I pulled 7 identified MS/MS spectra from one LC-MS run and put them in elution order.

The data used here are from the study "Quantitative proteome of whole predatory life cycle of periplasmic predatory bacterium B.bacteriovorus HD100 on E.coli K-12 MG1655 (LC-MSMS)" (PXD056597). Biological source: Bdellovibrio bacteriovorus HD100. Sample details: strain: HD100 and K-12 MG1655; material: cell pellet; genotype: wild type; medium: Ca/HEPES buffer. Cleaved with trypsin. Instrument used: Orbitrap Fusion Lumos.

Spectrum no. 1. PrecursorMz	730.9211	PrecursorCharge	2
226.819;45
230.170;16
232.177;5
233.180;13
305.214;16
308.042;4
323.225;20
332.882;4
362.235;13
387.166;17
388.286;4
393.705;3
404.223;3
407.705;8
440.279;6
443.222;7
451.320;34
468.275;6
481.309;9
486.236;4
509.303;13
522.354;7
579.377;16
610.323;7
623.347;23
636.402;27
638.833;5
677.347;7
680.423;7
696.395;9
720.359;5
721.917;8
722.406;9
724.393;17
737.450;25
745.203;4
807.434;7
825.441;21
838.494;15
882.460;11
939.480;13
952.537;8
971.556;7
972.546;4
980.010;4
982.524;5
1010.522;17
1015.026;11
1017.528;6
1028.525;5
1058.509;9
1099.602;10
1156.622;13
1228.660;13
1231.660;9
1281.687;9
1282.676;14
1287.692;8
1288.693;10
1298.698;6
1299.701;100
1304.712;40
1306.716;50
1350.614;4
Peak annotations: 305.214 is whole tag | 362.235 is b(1) | 451.320 is y(1) | 481.309 is a(2) | 509.303 is b(2) | 522.354 is y(2) | 579.377 is y(3) | 623.347 is b(3) | 636.402 is y(4) | 696.395 is a(4) | 721.917 is p-H2O²⁺ | 722.406 is p-NH3²⁺ | 724.393 is b(4) | 737.450 is y(5) | 807.434 is b(5)-H2O | 825.441 is b(5) | 838.494 is y(6) | 882.460 is b(6) | 939.480 is b(7) | 952.537 is y(7) | 982.524 is a(8) | 1010.522 is b(8) | 1099.602 is y(8)
Leading candidate: [TMTpro]-GFNTTGGAK[TMTpro]
Estimated probability: 99%
Error: -0.3 ppm | Source protein: ABC-type organic solvent resistance transport system permease protein (Bd3123, Q6MIN1) | Observed mass: 1459.828 Da

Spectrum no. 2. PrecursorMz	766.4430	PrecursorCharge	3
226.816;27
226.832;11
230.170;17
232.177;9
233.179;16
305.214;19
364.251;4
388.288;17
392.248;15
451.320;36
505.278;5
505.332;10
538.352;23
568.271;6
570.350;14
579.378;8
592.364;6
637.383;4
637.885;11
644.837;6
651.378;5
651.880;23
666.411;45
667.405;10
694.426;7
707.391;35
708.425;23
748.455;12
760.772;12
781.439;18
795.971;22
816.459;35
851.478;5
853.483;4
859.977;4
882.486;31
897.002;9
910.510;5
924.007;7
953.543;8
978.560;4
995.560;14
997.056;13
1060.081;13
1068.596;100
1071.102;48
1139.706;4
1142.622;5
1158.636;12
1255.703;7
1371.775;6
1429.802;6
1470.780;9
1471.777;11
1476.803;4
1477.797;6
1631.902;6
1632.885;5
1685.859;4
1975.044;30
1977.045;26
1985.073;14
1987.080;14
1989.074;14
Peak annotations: 305.214 is whole tag | 364.251 is a(1) | 392.248 is b(1) | 451.320 is y(1) | 505.332 is b(2) | 570.350 is b(5)²⁺ | 579.378 is y(2) | 592.364 is b(3) | 651.880 is b(6)²⁺ | 666.411 is y(3) | 707.391 is b(4) | 708.425 is b(7)²⁺ | 748.455 is internal LSDK[TMTpro] | 760.772 is p-NH3³⁺ | 781.439 is y(4) | 795.971 is y(8)²⁺ | 816.459 is b(9)²⁺ | 853.483 is y(9)²⁺ | 859.977 is b(10)²⁺ | 882.486 is y(5) | 897.002 is y(10)²⁺ | 924.007 is b(11)²⁺ | 953.543 is y(11)²⁺ | 1158.636 is y(7) | 1631.902 is b(9)
Leading candidate: [TMTpro]-SLSDK[TMTpro]YLTDSQK[TMTpro]
Estimated probability: 99%
Error: -1.1 ppm | Source protein: Xanthine dehydrogenase (xdhA, Q6MJY3) | Observed mass: 2296.307 Da

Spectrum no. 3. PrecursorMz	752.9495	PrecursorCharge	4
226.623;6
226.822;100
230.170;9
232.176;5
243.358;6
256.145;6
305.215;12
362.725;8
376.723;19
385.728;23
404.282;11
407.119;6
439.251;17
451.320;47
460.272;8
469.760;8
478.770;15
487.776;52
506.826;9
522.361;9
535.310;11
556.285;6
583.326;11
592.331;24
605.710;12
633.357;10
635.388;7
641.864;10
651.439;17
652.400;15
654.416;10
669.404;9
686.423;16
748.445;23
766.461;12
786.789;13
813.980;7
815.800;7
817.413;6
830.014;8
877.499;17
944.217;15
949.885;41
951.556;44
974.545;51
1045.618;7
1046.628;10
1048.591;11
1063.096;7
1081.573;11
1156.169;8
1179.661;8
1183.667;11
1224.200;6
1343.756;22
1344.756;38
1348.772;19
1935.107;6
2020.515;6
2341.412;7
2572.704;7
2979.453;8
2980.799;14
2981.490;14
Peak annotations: 305.215 is whole tag | 451.320 is y(1) | 506.826 is b(3)²⁺ | 605.710 is b(7)³⁺ | 651.439 is y(3) | 686.423 is b(9)³⁺ | 748.445 is b(11)³⁺ | 766.461 is y(4) | 786.789 is b(12)³⁺ | 813.980 is y(9)²⁺ | 815.800 is b(13)³⁺ | 1063.096 is y(13)²⁺ | 1081.573 is y(7) | 1179.661 is b(12)²⁺
Leading candidate: [TMTpro]-K[TMTpro]FQEQLK[TMTpro]IEADDSIK[TMTpro]
Estimated probability: 99%
Error: -0.4 ppm | Source protein: Lipoprotein (Bd1037, Q6MP30) | Observed mass: 3007.769 Da

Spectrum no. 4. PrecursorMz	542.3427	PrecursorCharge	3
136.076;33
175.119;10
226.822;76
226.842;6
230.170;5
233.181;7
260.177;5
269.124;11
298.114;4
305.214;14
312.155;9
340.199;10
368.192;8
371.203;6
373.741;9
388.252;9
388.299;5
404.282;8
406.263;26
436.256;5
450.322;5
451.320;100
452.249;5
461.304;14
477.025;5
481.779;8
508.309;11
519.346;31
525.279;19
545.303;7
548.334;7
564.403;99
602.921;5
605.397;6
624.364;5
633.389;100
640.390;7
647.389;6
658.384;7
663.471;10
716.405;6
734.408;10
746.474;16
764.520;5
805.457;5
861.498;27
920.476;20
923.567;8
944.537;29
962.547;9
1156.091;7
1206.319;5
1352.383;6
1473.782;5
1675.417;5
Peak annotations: 305.214 is whole tag | 406.263 is b(1) | 451.320 is y(1) | 519.346 is b(2) | 564.403 is y(2) | 605.397 is a(3) | 633.389 is b(3) | 663.471 is y(3) | 746.474 is b(4) | 764.520 is y(4) | 861.498 is b(5) | 944.537 is b(6)-H2O | 962.547 is b(6)
Leading candidate: [TMTpro]-TLNLDTVIK[TMTpro]
Estimated probability: 99%
Error: +0.4 ppm | Source protein: Uncharacterized protein (Bd0361, Q6MQU6) | Observed mass: 1624.006 Da

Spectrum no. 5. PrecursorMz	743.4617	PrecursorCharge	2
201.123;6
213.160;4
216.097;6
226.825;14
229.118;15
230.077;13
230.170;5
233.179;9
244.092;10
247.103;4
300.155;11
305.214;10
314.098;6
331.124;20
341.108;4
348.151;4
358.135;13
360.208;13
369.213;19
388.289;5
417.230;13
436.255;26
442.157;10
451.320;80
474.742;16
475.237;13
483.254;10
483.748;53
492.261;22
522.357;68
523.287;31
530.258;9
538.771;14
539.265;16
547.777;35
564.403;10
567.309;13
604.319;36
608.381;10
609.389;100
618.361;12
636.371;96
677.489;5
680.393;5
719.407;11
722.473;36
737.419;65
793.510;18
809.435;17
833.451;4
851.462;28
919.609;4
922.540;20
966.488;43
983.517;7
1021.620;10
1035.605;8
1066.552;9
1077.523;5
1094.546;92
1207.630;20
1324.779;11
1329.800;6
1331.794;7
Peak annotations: 305.214 is whole tag | 451.320 is y(1) | 564.403 is y(2) | 567.309 is b(2) | 677.489 is y(3) | 680.393 is b(3) | 809.435 is b(4) | 919.609 is y(5) | 1035.605 is b(6)
Leading candidate: [TMTpro]-FDIEIIK[TMTpro]
Estimated probability: 90%
Error: -0.7 ppm | Observed mass: 1484.909 Da
Probable second peptide in the scan: [TMTpro]-MSLTNDQIVEALSAK[TMTpro], 3+, precursor 743.42. Ions: 522.357 is y(2) | 523.287 is b(2) | 609.389 is y(3) | 636.371 is b(3) | 722.473 is y(4) | 737.419 is b(4) | 793.510 is y(5) | 851.462 is b(5) | 966.488 is b(6) | 1021.620 is y(7) | 1094.546 is b(7) | 1207.630 is b(8)

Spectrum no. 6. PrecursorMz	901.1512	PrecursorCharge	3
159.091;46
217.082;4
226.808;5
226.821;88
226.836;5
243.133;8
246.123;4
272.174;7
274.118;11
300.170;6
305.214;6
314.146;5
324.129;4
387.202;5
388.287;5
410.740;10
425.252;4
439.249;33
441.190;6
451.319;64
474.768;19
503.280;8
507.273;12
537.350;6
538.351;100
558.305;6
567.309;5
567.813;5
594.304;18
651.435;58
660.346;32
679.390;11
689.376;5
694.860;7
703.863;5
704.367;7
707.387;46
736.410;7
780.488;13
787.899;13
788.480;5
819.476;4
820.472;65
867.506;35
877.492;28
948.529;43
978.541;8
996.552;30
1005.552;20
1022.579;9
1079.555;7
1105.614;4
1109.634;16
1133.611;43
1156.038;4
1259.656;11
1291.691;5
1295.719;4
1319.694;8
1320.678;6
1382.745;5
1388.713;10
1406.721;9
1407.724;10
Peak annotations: 159.091 is immonium W | 217.082 is internal ES | 243.133 is internal LE | 246.123 is internal WS-CO | 272.174 is internal WL-CO | 274.118 is internal WS | 300.170 is internal WL | 305.214 is whole tag | 314.146 is internal GAGQ | 387.202 is internal SWL | 425.252 is y(5)-H2O²⁺ | 451.319 is y(1) | 507.273 is b(2) | 538.351 is y(2) | 594.304 is b(3) | 651.435 is y(3) | 679.390 is a(4) | 689.376 is b(4)-H2O | 707.387 is b(4) | 820.472 is b(5) | 867.506 is y(5) | 877.492 is b(6) | 948.529 is b(7) | 978.541 is y(6)-H2O | 996.552 is y(6) | 1005.552 is b(8) | 1105.614 is a(9) | 1109.634 is y(7) | 1133.611 is b(9) | 1291.691 is a(10) | 1295.719 is y(8) | 1319.694 is b(10) | 1382.745 is y(9) | 1388.713 is b(11)-H2O | 1406.721 is b(11) | 1407.724 is b(11)+i
Leading candidate: [TMTpro]-SDSLLGAGQWSWLESELSK[TMTpro]
Estimated probability: 99%
Error: +2.3 ppm | Source protein: PhoD-like phosphatase metallophosphatase domain-containing protein (Bd2384, Q6MKK4) | Observed mass: 2700.432 Da

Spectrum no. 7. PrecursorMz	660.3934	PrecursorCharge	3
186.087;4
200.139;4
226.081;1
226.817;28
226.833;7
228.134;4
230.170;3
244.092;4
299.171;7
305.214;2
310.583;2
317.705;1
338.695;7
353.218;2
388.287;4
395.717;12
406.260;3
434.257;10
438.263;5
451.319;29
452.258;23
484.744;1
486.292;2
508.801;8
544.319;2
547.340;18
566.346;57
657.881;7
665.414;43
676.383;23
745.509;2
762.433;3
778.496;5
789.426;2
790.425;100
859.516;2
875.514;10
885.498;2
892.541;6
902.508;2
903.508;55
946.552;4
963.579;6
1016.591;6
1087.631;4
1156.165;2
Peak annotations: 186.087 is internal AN | 200.139 is internal NI-CO | 226.081 is internal EN-H2O | 228.134 is internal NI | 244.092 is internal EN | 299.171 is internal IAN | 305.214 is whole tag | 406.260 is a(1) | 434.257 is b(1) | 438.263 is y(5)-NH3²⁺ | 451.319 is y(1) | 547.340 is b(2) | 566.346 is y(2) | 665.414 is y(3) | 676.383 is b(3) | 762.433 is a(4) | 778.496 is y(4) | 790.425 is b(4) | 875.514 is y(5)-NH3 | 885.498 is b(5)-H2O | 892.541 is y(5) | 903.508 is b(5) | 946.552 is y(6)-NH3 | 963.579 is y(6) | 1016.591 is b(6) | 1087.631 is b(7)
Leading candidate: [TMTpro]-EIENIIANLVDK[TMTpro]
Estimated probability: 99%
Error: -0.6 ppm | Source protein: Adenylate cyclase (cyaA, Q6MNW4) | Observed mass: 1978.158 Da